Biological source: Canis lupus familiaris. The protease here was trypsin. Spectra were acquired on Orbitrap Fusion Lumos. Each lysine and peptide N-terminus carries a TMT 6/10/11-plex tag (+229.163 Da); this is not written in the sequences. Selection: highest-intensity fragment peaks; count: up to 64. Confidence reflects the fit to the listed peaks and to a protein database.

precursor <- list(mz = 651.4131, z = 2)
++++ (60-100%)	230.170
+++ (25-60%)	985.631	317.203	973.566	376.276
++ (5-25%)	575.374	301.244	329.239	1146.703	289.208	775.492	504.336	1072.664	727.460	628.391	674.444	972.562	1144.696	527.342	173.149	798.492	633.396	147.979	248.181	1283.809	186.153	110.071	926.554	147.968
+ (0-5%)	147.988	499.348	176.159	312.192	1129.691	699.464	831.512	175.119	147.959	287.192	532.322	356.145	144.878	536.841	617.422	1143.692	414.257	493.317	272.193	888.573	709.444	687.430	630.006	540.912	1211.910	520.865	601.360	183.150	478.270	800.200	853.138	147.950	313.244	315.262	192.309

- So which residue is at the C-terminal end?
  Residue: lysine (K).

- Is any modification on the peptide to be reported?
  No, nothing to report.

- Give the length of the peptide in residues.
  A total of 8 residues.

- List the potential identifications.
  * SPLTVAQK - firm, 99%

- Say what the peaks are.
  - 230.17: tag ion
- 289.21: a1
- 312.19: int. PLT
- 317.20: b1
- 376.28: y1
- 414.26: b2
- 493.32: y7++
- 499.35: a3
- 504.34: y2
- 527.34: b3
- 575.37: y3
- 628.39: b4
- 674.44: y4
- 699.46: a5
- 709.44: b5-H2O
- 727.46: b5
- 775.49: y5
- 798.49: b6
- 888.57: y6
- 926.55: b7
- 985.63: y7

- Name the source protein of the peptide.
  Exosome complex component 10 (EXOSC10, A0A8C0RZV1), residues 695 to 702.

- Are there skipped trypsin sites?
  No, none.

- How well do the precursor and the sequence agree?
  Expected m/z 651.4133; deviation -0.3 ppm.

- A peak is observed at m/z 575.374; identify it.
  You are looking at y3 at m/z 575.374, which corresponds to the last 3 residues (AQK), charge 1+.